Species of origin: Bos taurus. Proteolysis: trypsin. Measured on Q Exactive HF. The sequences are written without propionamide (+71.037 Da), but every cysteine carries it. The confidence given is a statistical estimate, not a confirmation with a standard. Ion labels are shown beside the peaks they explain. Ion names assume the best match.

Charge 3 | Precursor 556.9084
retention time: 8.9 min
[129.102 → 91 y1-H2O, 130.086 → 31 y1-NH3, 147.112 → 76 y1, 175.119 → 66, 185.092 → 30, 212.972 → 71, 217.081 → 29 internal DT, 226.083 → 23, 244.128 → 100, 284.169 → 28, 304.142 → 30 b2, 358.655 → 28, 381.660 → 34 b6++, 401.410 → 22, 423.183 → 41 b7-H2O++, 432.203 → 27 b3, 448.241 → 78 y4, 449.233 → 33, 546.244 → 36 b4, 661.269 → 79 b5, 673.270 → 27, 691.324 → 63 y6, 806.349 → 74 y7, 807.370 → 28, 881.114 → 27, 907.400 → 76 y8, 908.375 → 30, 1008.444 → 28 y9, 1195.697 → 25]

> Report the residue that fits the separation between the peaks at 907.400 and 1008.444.
Observed difference: 101.044. Matching residue: threonine (T). Residue mass: 101.048.

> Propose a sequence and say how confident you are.
RM[+15.9949]QNDTTDNETAEK
Assignment confidence: 99%

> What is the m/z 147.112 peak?
m/z 147.112, ion y1, the last residue (K), charge 1+.

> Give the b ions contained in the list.
b2, b3, b4, b5 and b6.

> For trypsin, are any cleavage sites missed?
n = 1; after R1.